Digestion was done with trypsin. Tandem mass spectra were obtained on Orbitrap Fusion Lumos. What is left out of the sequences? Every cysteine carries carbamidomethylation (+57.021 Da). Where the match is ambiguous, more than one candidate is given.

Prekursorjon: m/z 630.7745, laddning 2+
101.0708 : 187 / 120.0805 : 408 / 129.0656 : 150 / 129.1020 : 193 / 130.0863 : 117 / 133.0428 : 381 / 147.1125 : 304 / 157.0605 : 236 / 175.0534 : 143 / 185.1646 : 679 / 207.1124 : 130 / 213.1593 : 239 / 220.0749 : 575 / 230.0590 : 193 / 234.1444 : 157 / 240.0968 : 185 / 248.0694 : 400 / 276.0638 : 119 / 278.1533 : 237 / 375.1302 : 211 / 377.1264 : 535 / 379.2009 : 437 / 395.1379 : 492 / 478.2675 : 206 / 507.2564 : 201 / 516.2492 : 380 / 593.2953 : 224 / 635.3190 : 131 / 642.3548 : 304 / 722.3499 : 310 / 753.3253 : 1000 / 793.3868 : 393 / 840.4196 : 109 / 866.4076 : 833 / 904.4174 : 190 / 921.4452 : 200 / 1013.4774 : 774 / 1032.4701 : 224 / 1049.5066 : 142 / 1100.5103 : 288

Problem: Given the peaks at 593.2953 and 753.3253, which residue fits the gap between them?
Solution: The peaks are 160.0300 apart, matching cysteine (C) with carbamidomethylation with residue mass 160.0306.

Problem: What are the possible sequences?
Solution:
#1 CSFLCDVTMK (0.99)

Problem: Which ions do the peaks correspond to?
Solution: y6 753.33 | y7 866.41 | y8 1013.48 | a2 220.07 | b3-H2O 377.13 | b3 395.14 | y3 379.20 | Imm-F 120.08 | b2 248.07 | a1 133.04 | y1 147.11 | y9 1100.51 | y2 278.15 | y5 593.30 | internal-CDV 375.13 | y4 478.27 | y1-H2O 129.10 | b2-H2O 230.06 | internal-CD 276.06 | y1-NH3 130.09

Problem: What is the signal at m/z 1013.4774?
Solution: What appears at m/z 1013.4774 is y8, namely the last 8 residues (FLCDVTMK), charge 1+.

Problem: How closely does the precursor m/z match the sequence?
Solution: The calculated m/z comes out at 630.7747, for an error of -0.3 ppm.